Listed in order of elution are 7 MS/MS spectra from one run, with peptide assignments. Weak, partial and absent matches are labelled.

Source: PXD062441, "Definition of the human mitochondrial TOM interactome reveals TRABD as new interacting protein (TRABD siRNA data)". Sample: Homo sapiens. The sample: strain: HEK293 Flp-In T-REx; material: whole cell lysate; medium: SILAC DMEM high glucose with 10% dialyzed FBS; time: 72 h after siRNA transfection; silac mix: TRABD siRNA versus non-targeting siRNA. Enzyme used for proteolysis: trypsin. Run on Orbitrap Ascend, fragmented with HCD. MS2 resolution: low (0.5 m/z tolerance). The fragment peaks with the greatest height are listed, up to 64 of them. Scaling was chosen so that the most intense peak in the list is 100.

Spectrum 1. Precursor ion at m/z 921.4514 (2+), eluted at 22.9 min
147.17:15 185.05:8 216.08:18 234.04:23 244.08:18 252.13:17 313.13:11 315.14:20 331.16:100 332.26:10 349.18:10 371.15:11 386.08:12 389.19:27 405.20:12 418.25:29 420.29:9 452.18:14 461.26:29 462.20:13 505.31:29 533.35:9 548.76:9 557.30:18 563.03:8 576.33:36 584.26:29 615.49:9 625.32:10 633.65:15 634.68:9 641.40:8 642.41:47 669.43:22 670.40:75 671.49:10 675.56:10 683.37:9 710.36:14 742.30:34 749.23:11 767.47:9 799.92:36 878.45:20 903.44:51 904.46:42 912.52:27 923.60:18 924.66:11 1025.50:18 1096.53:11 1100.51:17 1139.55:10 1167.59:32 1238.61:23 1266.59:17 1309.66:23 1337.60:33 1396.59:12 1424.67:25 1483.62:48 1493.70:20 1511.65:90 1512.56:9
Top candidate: [Carbamidomethyl]-GEAAAERPGEAAVASSPSK
Confidence in the match: 55%
Other contenders: GE[Carbamidomethyl]AAAERPGEAAVASSPSK (10%)
Ions assigned, assuming the first:
331.16	y3
1511.65	b16
799.92	y17 2+
576.33	y6
742.30	b7
1337.60	b14
1167.59	b12
584.26	b12 2+
418.25	y4
505.31	y5
912.52	prec-H2O 2+
1424.67	b15
234.04	y2
1238.61	y13-H2O or a13
1309.66	a14
669.43	b14 2+
315.14	b3
878.45	b9-H2O
1493.70	b16-H2O
244.08	b2
216.08	a2 or y2-H2O
1025.50	b10
1100.51	y12
1266.59	b13
147.17	y1
386.08	b4
313.13	y3-H2O
1096.53	b11
1139.55	a12
548.76	b11 2+
1512.56	b16 M+1

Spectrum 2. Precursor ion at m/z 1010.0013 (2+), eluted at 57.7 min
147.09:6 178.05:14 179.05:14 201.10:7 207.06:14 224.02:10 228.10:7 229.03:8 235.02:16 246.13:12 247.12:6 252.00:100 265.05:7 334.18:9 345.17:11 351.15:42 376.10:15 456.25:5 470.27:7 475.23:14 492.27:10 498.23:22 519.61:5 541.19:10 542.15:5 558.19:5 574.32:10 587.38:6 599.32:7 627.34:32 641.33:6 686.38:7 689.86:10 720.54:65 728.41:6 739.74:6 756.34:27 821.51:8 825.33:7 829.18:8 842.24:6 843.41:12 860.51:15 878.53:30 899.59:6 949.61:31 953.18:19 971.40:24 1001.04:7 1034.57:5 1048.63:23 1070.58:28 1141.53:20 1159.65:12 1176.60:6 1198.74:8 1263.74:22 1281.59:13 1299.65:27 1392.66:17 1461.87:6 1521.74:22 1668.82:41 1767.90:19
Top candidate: [Carbamidomethyl]-GHVFEESQVAGTPMFVVK
Confidence in the match: 70%
Other contenders: GH[Carbamidomethyl]VFEESQVAGTPMFVVK (5%)
Ions assigned, assuming the first:
252.00	b2
720.54	y6
351.15	b3
1668.82	y15
627.34	b5
949.61	y9
878.53	y8
1070.58	b9
1299.65	b12
756.34	b6
971.40	b8
1048.63	y10
498.23	b4
1263.74	y12
1521.74	y14
1141.53	b10
1767.90	y16
953.18	y17 2+
1392.66	y13
860.51	y8-H2O
475.23	y9 2+ or y4-NH3
1281.59	b12-H2O
843.41	b7
1159.65	y11-NH3
246.13	y2
345.17	y3
492.27	y4
224.02	a2
334.18	b3-NH3
821.51	y7
1001.04	prec-H2O 2+
599.32	a5
825.33	b7-H2O
470.27	a4
228.10	y2-H2O
147.09	y1
1176.60	y11
641.33	b12-H2O 2+
728.41	a6

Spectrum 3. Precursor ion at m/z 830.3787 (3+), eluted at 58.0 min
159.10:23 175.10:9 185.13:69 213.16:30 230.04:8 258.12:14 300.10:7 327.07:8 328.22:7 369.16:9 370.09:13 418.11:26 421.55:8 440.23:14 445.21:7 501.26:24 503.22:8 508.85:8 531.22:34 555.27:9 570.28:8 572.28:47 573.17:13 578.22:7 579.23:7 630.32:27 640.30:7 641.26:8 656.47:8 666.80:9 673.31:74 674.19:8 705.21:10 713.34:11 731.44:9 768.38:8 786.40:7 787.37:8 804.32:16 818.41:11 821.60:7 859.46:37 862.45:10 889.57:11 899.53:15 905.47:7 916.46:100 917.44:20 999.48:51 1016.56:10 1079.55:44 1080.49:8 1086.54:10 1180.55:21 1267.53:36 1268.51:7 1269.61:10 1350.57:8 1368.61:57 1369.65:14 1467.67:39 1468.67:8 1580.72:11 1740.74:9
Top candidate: unidentified

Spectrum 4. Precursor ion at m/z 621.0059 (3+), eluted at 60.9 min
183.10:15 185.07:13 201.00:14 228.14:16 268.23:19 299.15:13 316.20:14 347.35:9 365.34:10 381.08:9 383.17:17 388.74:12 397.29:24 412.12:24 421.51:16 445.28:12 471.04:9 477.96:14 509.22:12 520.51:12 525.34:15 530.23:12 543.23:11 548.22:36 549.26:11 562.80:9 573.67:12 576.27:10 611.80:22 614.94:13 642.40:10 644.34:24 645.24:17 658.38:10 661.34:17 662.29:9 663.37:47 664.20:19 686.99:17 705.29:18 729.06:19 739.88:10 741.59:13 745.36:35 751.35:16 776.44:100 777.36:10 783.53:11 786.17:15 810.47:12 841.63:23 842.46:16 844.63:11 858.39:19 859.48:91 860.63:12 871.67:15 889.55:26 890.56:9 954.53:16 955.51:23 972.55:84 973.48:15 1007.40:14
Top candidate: DLK[Label:13C(6)15N(2)]PSNLLLNTTC[Carbamidomethyl]DLK[Label:13C(6)15N(2)]
Confidence in the match: 85%
Other contenders: DLK[Label:13C(6)15N(2)]PSNLLINTTC[Carbamidomethyl]DLK[Label:13C(6)15N(2)] (15%)
Elemental formula: C67[13C]12H137N17[15N]4O27S; Theoretical neutral mass: 1859.9997 Da; Matched intensity: 46%; Order taken from the database: D1-N6, T12-C13, L15-K16
Ions assigned, assuming the first:
776.44	b7
859.48	y7
972.55	y8
663.37	b6
745.36	y6
889.55	b8
644.34	y5
268.23	y2
664.20	b6 M+1
383.17	y3
973.48	y8 M+1
445.28	b8 2+ or b4-NH3
388.74	b7 2+
860.63	y7 M+1
543.23	y4 or y9 2+
739.88	b13 2+ or y13-H2O 2+
777.36	b7 M+1
365.34	b3 or y3-H2O
890.56	b8 M+1

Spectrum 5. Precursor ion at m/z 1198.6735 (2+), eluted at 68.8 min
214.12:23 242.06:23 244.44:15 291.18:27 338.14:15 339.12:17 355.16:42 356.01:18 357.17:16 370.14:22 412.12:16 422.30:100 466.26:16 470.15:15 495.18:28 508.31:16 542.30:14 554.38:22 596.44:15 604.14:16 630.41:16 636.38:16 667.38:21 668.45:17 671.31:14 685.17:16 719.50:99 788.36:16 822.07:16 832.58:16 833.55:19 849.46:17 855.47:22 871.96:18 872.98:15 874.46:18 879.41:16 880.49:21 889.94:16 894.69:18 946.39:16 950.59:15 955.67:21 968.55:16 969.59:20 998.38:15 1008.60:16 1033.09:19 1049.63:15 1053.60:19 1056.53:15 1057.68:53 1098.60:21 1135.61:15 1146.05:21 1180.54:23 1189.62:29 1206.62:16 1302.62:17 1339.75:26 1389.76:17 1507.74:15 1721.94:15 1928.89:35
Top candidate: QILLGPNTGLSGGMPGALPSLPGK[Label:13C(6)15N(2)]I
Confidence in the match: 90%
Elemental formula: C101[13C]6H182N26[15N]2O31S; Theoretical neutral mass: 2395.3389 Da; Matched intensity: 37%; Order taken from the database: Q1-I2, G5-L10, G12-M14, P15-A17, P19-L21, P22-I25
Ions assigned:
422.30	y4
719.50	y7
1057.68	y11
355.16	b3
1928.89	y21
1189.62	prec-H2O 2+
1339.75	b14
242.06	b2
214.12	a2
1302.62	y14
1389.76	y15
832.58	y8
508.31	b5-NH3
338.14	b3-NH3

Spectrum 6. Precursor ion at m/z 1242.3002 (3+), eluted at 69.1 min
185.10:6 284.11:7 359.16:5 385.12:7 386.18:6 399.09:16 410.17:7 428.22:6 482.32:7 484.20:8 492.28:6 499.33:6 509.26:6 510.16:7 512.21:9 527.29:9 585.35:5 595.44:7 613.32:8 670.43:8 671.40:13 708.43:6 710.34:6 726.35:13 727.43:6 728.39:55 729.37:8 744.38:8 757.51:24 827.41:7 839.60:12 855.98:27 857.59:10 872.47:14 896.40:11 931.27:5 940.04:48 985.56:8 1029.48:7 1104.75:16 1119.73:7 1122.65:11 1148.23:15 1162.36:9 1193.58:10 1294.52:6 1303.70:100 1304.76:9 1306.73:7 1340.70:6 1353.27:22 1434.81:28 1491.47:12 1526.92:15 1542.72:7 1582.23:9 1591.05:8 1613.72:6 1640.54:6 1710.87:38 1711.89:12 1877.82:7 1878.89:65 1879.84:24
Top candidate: GSITSVQAIYVPADDLTDPAPATTFAHLDATTVLSR[Label:13C(6)15N(4)]
Confidence in the match: 99%
Elemental formula: C158[13C]6H260N38[15N]4O56; Theoretical neutral mass: 3723.8871 Da; Matched intensity: 69%; Order taken from the database: G1-T4, P12-D14, L16-D18, P19-A20, P21-A22, A30-T31, L34-S35
Ions assigned:
1303.70	y25 2+
1878.89	y18
940.04	y18 2+
1710.87	y16
1434.81	y27 2+
855.98	y16 2+
1879.84	y18 M+1
757.51	y7
1353.27	y26 2+
1104.75	y21 2+
1526.92	y29 2+
872.47	y8
726.35	b8-H2O
1491.47	y28 2+
839.60	b9-H2O
1711.89	y16 M+1
1122.65	y10
1193.58	y11
857.59	b9
1162.36	y22 2+
1582.23	y30-H2O 2+ or y30-NH3 2+
527.29	b6-H2O
985.56	y9
1591.05	y30 2+
484.20	y4
744.38	b8
385.12	y3
1119.73	b11
1542.72	y14
1640.54	y31 2+
1340.70	y12
428.22	b5-H2O
185.10	y1
359.16	b4
585.35	y5

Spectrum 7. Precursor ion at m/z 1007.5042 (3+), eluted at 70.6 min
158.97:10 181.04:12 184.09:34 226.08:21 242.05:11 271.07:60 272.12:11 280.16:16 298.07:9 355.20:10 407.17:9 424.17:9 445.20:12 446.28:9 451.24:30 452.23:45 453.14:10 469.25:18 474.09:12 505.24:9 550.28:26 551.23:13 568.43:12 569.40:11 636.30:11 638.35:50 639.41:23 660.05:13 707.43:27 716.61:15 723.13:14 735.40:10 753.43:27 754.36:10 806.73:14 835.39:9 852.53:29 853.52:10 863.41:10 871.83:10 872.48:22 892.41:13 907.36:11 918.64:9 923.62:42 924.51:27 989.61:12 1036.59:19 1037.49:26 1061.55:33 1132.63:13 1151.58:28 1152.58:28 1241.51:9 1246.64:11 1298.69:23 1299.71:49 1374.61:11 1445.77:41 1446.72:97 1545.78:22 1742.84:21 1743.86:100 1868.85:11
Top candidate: LGLALNYSVFYYEIQNAPEQAC[Carbamidomethyl]HLAK[Label:13C(6)15N(2)]
Confidence in the match: 90%
Elemental formula: C132[13C]6H206N32[15N]2O40S; Theoretical neutral mass: 3019.4993 Da; Matched intensity: 13%; Order taken from the database: L1-A4, L5-Y11, Y12-I14, P18-E19, C22-L24, A25-K26
Ions assigned:
1061.55	y9
707.43	y6
226.08	y2
1036.59	y17-H2O 2+
1132.63	y10
1246.64	y11
1374.61	y12
636.30	y5
735.40	y13-H2O 2+
355.20	b4
1241.51	b11
835.39	y7